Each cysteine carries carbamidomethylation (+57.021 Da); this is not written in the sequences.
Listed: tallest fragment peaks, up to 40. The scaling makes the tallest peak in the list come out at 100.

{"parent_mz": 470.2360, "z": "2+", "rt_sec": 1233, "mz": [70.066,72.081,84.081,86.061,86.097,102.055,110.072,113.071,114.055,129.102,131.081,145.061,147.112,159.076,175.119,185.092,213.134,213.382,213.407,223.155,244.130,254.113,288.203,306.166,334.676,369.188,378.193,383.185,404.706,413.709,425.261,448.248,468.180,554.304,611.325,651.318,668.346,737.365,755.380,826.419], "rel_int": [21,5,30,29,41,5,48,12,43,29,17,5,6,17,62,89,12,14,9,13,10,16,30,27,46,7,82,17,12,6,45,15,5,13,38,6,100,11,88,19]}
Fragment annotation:
m/z 668.346: y(6)
m/z 185.092: b(2)
m/z 755.380: y(7)
m/z 378.193: y(7)^2
m/z 175.119: y(1)
m/z 110.072: immonium H
m/z 334.676: y(6)^2
m/z 425.261: y(3)
m/z 114.055: b(1)
m/z 86.097: immonium L/I
m/z 611.325: y(5)
m/z 288.203: y(2)
m/z 86.061: a(1)
m/z 306.166: y(5)^2
m/z 826.419: y(8)
m/z 159.076: internal-AS
m/z 131.081: internal-AS-CO
m/z 254.113: b(3)-H2O
m/z 554.304: y(4)
m/z 404.706: y(8)-H2O^2
m/z 737.365: y(7)-H2O
m/z 244.130: a(3)
m/z 369.188: y(7)-H2O^2
m/z 413.709: y(8)^2
m/z 651.318: y(6)-NH3
m/z 102.055: immonium E
m/z 145.061: internal-SG
Proposed peptides:
* (ac)-AASGGEHLR: confident, 99%
Modifications: acetylation on the N-terminus; Error: +0.5 ppm; Intensity explained: 83%; Bonds covered: 8 of 8; Protein match: Vacuolar protein sorting-associated protein 33A (DPMN_009494, A0A9D4MY64); Residues: 2-10; Organism: Dreissena polymorpha

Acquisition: The sample derives from Dreissena polymorpha. The proteins underwent trypsin digestion. Acquisition was done on Q Exactive.